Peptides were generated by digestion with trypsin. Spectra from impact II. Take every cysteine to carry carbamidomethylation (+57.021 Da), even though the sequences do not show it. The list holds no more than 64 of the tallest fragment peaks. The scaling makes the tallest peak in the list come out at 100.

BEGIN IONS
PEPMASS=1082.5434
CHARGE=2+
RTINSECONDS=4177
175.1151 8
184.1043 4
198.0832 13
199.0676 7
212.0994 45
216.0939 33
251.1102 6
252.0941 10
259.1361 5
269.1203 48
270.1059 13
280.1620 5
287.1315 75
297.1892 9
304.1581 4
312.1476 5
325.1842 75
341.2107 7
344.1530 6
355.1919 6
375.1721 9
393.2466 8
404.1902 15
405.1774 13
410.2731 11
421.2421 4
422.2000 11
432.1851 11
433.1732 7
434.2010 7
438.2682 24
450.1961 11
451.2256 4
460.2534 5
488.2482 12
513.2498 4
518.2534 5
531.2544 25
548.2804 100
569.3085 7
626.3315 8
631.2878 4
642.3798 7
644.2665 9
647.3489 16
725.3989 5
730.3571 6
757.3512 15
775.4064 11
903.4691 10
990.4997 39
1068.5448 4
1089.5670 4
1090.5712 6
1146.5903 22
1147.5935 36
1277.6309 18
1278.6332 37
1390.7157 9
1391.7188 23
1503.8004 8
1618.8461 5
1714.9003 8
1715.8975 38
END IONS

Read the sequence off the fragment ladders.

Precursor m/z 1082.5434, charge 2+, neutral mass 2163.072 Da.

Here is the y series, read from the C-terminus and starting from water plus a proton (19.018):
y2 304.1581: +285.1403 = maybe E + R, or V + W; order not shown
y3 451.2256: +147.0675 = F
y4 548.2804: +97.0548 = P
y5 647.3489: +99.0685 = V
y6 775.4064: +128.0575 = Q
y7 903.4691: +128.0627 = Q
y8 990.4997: +87.0306 = S
y9 1089.5670: +99.0673 = V
y10 1146.5903: +57.0233 = G
y11 1277.6309: +131.0406 = M
y12 1390.7157: +113.0848 = L/I
y13 1503.8004: +113.0847 = L/I
y15 1714.9003: +211.0999 = maybe N + P; order not shown
Between the last y ion and the whole peptide (MH+): 449.18 = a gap, left open

b ladder as read from the N-terminus, with a proton (1.007) as the base:
b2 216.0939: +215.0866 = maybe N + T, or Q + S; order not shown
b3 287.1315: +71.0376 = A
b4 450.1961: +163.0646 = Y

So far the sequence reads (215.0866 Da)AY(211.0999 Da)LLMGVSQQVPF(285.1403 Da), with masses in place of the unread parts. Leu and Ile weigh the same, so both are written L.

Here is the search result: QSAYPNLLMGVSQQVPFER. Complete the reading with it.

The gap of 215.0866 is QS, calculated 215.091.
The gap of 211.0999 is PN, calculated 211.096.
The gap of 285.1403 is ER, calculated 285.144.
Calculated mass 2163.078 Da; observed 2163.072 Da.

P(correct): 0.99
Labelled peaks: y4 at 548.2804, int(PNL) at 325.1842, b3 at 287.1315, b3-H2O at 269.1203, y8 at 990.4997, b2 at 216.0939, y4-NH3 at 531.2544, int(PNLL) at 438.2682, y10 at 1146.5903, y11 at 1277.6309, y5 at 647.3489, b7-NH3 at 757.3512, b3-NH3 at 270.1059, int(YPNL) at 488.2482, b4 at 450.1961, y6 at 775.4064, a4 at 422.2000, b4-H2O at 432.1851, y7 at 903.4691, y12 at 1390.7157, b6-NH3 at 644.2665, y13 at 1503.8004, y15 at 1714.9003, int(PNLLMG) at 626.3315, y3-NH3 at 434.2010, b4-NH3 at 433.1732, b2-NH3 at 199.0676, int(PNLLM) at 569.3085, int(SQQ) at 344.1530, a3 at 259.1361, y2 at 304.1581, y9 at 1089.5670, y3 at 451.2256